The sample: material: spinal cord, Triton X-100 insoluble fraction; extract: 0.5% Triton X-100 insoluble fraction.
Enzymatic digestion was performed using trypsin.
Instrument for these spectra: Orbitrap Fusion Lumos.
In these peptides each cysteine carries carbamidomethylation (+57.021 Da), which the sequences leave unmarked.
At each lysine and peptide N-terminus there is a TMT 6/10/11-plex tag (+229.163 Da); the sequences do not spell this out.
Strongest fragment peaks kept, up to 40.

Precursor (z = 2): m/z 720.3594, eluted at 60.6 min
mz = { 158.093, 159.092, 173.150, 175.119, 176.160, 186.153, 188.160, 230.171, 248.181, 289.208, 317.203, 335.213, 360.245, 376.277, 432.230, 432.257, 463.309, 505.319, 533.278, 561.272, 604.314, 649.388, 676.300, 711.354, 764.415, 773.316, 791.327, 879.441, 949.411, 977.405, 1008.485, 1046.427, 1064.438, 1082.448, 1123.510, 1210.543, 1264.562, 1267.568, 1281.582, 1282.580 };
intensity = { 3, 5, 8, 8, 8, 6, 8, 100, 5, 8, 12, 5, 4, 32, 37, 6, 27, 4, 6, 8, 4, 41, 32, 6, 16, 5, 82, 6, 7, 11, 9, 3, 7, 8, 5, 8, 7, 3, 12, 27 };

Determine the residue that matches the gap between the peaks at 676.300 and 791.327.
Delta = 115.027; match: aspartate (D) (residue mass 115.027).

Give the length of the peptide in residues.
It contains 8 residues.

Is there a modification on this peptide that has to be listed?
No, nothing to report.

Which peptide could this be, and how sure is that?
SDEDDWSK, probability 99%

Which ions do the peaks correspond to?
y1 = 376.277 | y2 = 463.309 | y3 = 649.388 | y4 = 764.415 | y5 = 879.441 | y6 = 1008.485 | y7 = 1123.510 | b1 = 317.203 | b2 = 432.230 | b3 = 561.272 | b4 = 676.300 | b5 = 791.327 | b6 = 977.405 | b7 = 1064.438 | b5-H2O = 773.316 | b7-H2O = 1046.427 | a1 = 289.208 | a3 = 533.278 | a6 = 949.411 | p-H2O 2+ = 711.354 | immonium W = 159.092 | intact tag = 230.171